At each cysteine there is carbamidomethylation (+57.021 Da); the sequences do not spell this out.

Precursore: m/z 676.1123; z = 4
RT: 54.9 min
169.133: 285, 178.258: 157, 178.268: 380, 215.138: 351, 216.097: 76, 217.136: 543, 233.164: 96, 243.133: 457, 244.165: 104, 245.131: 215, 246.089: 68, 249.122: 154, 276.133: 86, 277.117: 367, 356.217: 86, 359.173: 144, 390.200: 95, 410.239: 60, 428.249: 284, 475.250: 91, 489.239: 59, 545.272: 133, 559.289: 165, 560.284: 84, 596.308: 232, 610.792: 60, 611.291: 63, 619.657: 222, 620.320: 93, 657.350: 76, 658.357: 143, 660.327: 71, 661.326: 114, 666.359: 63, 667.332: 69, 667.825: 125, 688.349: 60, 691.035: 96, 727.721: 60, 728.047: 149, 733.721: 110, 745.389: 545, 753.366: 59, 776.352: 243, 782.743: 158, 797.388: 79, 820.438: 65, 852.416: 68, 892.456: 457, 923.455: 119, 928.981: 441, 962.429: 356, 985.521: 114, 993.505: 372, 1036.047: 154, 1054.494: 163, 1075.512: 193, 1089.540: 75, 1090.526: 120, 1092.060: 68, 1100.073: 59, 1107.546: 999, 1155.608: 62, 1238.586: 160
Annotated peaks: 475.250 (y5), 660.327 (y7 +GQ), 797.388 (y8 +H), 596.308 (y12 2+), 688.349 (y14 2+ +PS), 928.981 (y18 2+), 619.657 (y18 3+), 985.521 (y19 2+ +L), 657.350 (y19 3+), 1036.047 (y20 2+ +T), 691.035 (y20 3+), 1100.073 (y21 2+ +Q), 733.721 (y21 3+), 782.743 (y22 3+ +F), 820.438 (y23 3+ +I), 243.133 (b2 +IE), 356.217 (b3 +I), 892.456 (y9-H2O), 215.138 (a2), 390.200 (int. EIF), 666.359 (int. PVREPS)
Rank 1: IEIFQTLPVREPSPPSIHGQPSSGK
Est. probability: 90%
Also possible: none
Theoretical neutral mass: 2700.4235 Da
Precursor error: -1.3 ppm
Cleavages seen: 11 of 24
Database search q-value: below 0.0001
Measured neutral mass: 2700.420 Da
Order not shown by the fragments: I1-E2, P8-E11, P12-S13, P14-I17, G19-Q20, P21-K25
Another precursor seems to contribute: IMNTFSVMPSPK (2+, m/z 676.34): 244.165 (y2), 245.131 (b2), 359.173 (b3), 428.249 (y4), 559.289 (y5), 658.357 (y6), 745.389 (y7), 993.505 (y9), 1107.546 (y10), 1238.586 (y11)

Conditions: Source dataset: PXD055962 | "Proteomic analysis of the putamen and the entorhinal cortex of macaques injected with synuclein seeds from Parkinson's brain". The peptides come from proteins digested with trypsin. Mass spectrometer Orbitrap Fusion Lumos, fragmentation HCD.